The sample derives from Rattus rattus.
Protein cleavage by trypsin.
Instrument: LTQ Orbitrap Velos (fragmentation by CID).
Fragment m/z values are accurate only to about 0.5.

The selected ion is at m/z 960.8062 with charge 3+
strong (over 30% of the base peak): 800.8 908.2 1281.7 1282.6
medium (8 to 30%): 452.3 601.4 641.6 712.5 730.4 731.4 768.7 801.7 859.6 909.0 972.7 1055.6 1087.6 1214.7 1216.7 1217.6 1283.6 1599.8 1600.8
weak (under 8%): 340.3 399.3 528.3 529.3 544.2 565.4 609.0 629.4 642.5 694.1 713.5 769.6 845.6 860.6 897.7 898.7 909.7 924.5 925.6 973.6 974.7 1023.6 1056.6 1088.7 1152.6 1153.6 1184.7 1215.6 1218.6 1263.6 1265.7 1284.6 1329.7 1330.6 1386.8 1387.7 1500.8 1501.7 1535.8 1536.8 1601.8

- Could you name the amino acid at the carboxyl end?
  R, arginine.

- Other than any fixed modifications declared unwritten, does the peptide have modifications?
  Yes, record an iTRAQ 8-plex tag on the N-terminus, oxidation on M1 and oxidation on M3.

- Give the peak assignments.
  {"y3": 399.3, "y4": 528.3, "y5": 629.4, "y6": 730.4, "y7": 845.6, "y9": 1055.6, "y10": 1184.7, "y11": 1281.7, "y11²⁺": 641.6, "y16²⁺": 897.7, "b1": 452.3, "b2": 565.4, "b3": 712.5, "b4": 859.6, "b5": 972.7, "b6": 1087.6, "b7": 1216.7, "b8": 1329.7, "b9": 1386.8, "b10": 1500.8, "b11": 1599.8, "b11²⁺": 800.8, "y8-H2O": 924.5, "y6 isotope": 731.4, "b4 isotope": 860.6, "b5 isotope": 973.6, "y9 isotope": 1056.6, "b6 isotope": 1088.7, "b7 isotope": 1217.6, "y11 isotope": 1282.6, "b8 isotope": 1330.6, "b9 isotope": 1387.7, "b10 isotope": 1501.7, "b11 isotope": 1600.8}

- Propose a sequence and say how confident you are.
  (itraq8)-M(ox)IM(ox)FLDELGNVPELPDTTEHSR, confident, 99%

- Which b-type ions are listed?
  b1, b2, b3, b4, b5, b6, b7, b8, b9, b10 and b11.

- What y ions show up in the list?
  y3, y4, y5, y6, y7, y9, y10, y11 and y16.

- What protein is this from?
  Ras GTPase-activating protein 1 (Rasa1, P50904, Rattus norvegicus), residues 958 to 979.